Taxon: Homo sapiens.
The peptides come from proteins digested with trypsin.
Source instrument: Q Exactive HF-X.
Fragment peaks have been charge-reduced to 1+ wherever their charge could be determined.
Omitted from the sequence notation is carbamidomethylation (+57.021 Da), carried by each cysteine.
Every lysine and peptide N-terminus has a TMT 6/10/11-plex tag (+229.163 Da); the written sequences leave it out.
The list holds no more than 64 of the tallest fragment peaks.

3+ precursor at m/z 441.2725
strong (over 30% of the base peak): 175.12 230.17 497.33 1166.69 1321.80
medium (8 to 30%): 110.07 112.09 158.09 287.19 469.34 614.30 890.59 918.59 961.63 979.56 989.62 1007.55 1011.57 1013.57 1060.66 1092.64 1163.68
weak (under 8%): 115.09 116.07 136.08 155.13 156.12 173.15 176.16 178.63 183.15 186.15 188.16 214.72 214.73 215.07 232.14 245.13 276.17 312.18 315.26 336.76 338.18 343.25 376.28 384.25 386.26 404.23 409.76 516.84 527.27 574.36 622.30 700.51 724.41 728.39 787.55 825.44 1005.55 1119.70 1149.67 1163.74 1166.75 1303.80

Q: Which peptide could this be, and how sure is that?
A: IKSMAASR (99%)

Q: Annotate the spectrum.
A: 1321.80 [parent], 230.17 [tag ion], 175.12 [y1], 989.62 [b5], 918.59 [b4], 1060.66 [b6], 158.09 [y1-17], 890.59 [a4], 961.63 [a5], 979.56 [y7], 112.09 [imm R-17], 787.55 [b3], 622.30 [y6], 245.13 [y2-17], 343.25 [b1], 404.23 [y4], 700.51 [b2], 315.26 [a1], 574.36 [b7^2]

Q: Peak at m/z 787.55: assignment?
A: The ion b3 accounts for m/z 787.55: the first 3 residues (IKS), charge 1+.